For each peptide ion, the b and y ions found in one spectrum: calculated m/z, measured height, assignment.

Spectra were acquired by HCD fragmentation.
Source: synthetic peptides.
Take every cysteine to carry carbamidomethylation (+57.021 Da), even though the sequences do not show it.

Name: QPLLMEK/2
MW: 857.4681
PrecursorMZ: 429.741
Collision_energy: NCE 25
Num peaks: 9
147.113 39 y1
276.155 35 y2
317.186 12 y5²⁺
365.712 7 y6²⁺
407.196 100 y3
520.280 65 y4
633.364 49 y5
712.370 7 b6
730.417 4 y6

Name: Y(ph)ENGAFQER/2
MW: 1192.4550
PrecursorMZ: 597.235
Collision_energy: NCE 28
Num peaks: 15
175.119 15 y1
290.148 2 y4²⁺
304.162 20 y2
373.080 38 b2
411.199 2 y7²⁺
432.220 34 y3
487.122 9 b3
544.144 15 b4
579.289 75 y4
615.181 5 b5
650.326 25 y5
707.347 72 y6
762.249 2 b6
821.390 100 y7
950.433 5 y8

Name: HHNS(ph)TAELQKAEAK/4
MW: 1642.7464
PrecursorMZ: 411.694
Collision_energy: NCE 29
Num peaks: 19
138.066 11 b2²⁺
147.113 69 y1
195.088 18 b3²⁺
218.150 100 y2
275.125 66 b2
347.193 29 y3
389.168 20 b3
394.237 39 y7²⁺
418.230 97 y4
429.151 25 b7²⁺
458.759 41 y8²⁺
494.277 59 y9²⁺
502.903 13 y13³⁺
544.801 16 y10²⁺
546.325 46 y5
674.383 29 y6
728.251 15 b6
787.467 32 y7
857.294 18 b7

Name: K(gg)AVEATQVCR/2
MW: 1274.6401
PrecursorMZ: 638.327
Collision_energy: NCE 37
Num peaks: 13
175.119 8 y1
314.182 15 b2
335.150 9 y2
413.251 20 b3
434.218 7 y3
542.293 2 b4
562.277 8 y4
613.330 2 b5
663.324 23 y5
734.361 47 y6
863.404 71 y7
962.472 100 y8
1033.510 53 y9

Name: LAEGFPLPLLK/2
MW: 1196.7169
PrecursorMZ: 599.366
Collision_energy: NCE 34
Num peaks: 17
147.113 8 y1
185.128 45 b2
260.197 19 y2
314.171 5 b3
340.739 12 y6²⁺
371.193 5 b4
373.281 3 y3
414.273 2 y7²⁺
470.334 100 y4
518.261 2 b5
583.418 7 y5
680.471 91 y6
728.398 2 b7
827.539 10 y7
884.560 24 y8
1013.603 23 y9
1084.640 12 y10

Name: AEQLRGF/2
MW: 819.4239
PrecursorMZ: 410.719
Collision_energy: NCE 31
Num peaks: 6
201.087 22 b2
223.108 7 y2
379.209 24 y3
492.293 40 y4
620.352 100 y5
749.394 19 y6

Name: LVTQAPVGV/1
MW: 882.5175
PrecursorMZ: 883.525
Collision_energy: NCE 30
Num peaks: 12
175.108 1 y2
213.160 12 b2
274.176 6 y3
314.207 6 b3
371.229 100 y4
442.266 39 y5
513.303 35 b5
570.325 2 y6
610.356 4 b6
671.372 3 y7
709.424 3 b7
766.446 2 b8

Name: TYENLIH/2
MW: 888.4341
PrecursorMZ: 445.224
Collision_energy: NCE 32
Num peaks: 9
156.077 100 y1
265.118 20 b2
269.161 33 y2
382.245 8 y3
394.161 2 b3
394.701 4 y6²⁺
496.288 13 y4
625.330 31 y5
788.394 7 y6

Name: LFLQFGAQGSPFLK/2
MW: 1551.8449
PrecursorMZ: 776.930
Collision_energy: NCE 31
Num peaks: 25
147.113 9 y1
260.197 10 y2
261.160 100 b2
374.244 20 b3
407.265 3 y3
502.302 11 b4
504.318 49 y4
526.282 4 y10²⁺
590.311 5 y11²⁺
591.350 8 y5
646.854 4 y12²⁺
648.372 31 y6
649.371 11 b5
706.392 1 b6
776.430 18 y7
777.429 11 b7
847.467 14 y8
904.489 72 y9
905.488 25 b8
1049.542 1 b10
1051.557 76 y10
1146.594 1 b11
1179.616 22 y11
1292.700 16 y12
1439.768 1 y13

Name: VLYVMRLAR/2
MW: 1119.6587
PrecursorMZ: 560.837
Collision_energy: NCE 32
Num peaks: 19
175.119 100 y1
213.160 66 b2
246.156 6 y2
323.694 4 y5²⁺
359.240 11 y3
373.229 11 y6²⁺
376.223 24 b3
454.760 35 y7²⁺
475.292 4 b4
511.302 38 y8²⁺
515.341 4 y4
606.332 4 b5
646.382 8 y5
745.450 12 y6
762.433 9 b6
875.517 11 b7
908.513 27 y7
946.554 49 b8
1021.598 3 y8